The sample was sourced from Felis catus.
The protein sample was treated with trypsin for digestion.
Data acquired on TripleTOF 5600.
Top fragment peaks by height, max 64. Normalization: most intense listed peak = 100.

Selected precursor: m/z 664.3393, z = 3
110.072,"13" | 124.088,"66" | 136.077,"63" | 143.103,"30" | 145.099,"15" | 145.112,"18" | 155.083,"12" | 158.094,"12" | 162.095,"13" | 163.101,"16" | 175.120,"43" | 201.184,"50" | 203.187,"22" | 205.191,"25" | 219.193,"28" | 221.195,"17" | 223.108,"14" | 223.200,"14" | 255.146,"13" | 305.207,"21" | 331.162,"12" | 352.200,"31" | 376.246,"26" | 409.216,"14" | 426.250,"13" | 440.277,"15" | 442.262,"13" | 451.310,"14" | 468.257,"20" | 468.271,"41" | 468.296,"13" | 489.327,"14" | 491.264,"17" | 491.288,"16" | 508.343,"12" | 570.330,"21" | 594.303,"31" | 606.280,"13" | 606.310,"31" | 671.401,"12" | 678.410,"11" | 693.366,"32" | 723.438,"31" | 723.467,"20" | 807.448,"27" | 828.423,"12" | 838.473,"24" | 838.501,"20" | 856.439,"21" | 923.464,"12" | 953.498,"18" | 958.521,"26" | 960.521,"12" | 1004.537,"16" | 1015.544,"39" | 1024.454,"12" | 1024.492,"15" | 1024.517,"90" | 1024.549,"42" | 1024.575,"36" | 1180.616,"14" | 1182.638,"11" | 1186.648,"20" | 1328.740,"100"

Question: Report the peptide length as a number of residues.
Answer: Residue count: 12.

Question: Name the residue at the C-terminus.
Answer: That is lysine (K).

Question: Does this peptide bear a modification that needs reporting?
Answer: Yes, it has an iTRAQ 8-plex tag on the N-terminus and an iTRAQ 8-plex tag on K12.

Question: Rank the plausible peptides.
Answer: [iTRAQ8plex]-SSDVYVSYDYGK[iTRAQ8plex], 0.90

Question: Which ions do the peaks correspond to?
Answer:
136.077 Y immonium
451.310 y1
508.343 y2
594.303 b3
671.401 y3
693.366 b4
856.439 b5
1024.517 b7-18

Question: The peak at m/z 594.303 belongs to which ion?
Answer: Peak m/z 594.303 -> b3: the first 3 residues (SSD), charge 1+.

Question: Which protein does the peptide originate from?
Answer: Sortilin-related receptor (SORL1, A0ABI7ZWA0), residues 129 to 140.